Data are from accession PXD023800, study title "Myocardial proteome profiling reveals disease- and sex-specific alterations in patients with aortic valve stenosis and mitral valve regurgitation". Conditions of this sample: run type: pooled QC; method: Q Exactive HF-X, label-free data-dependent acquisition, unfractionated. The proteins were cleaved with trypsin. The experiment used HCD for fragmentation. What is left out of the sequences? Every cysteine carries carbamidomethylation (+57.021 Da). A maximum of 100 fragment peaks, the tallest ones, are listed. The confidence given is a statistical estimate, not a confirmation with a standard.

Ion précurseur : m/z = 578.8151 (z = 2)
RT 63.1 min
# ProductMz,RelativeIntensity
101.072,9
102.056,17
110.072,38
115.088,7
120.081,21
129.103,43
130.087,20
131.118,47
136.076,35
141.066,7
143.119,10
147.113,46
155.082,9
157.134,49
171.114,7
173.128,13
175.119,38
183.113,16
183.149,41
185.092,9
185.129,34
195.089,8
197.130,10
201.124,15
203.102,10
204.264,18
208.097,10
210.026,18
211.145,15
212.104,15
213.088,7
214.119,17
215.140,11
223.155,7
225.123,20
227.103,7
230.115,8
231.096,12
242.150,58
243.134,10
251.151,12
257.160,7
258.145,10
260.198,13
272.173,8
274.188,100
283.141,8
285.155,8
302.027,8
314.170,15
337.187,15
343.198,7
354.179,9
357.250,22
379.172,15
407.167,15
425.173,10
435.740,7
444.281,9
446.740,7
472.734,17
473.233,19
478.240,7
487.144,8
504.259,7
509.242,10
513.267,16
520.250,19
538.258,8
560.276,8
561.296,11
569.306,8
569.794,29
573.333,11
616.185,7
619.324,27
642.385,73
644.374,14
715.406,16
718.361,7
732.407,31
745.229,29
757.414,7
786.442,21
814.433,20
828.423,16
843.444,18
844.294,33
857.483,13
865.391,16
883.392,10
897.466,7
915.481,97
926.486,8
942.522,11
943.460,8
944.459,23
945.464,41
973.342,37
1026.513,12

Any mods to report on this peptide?
No, nothing to report.

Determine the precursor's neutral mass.
Applying (m/z − 1.00728) × 2 yields 1155.616 Da.

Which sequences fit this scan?
LQTGDPTSPIK
Est. probability: 99%

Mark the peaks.
y1 = 147.113, y2 = 260.198, y3 = 357.250, y4 = 444.281, y6 = 642.385, y7 = 757.414, y8 = 814.433, y9 = 915.481, b2 = 242.150, b3 = 343.198, y1-H2O = 129.103, y1-NH3 = 130.087, y9-H2O = 897.466, y10-NH3 = 1026.513, y10-H2O^2+ = 513.267, b2-NH3 = 225.123, imm Q = 101.072

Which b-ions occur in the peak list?
b2 and b3.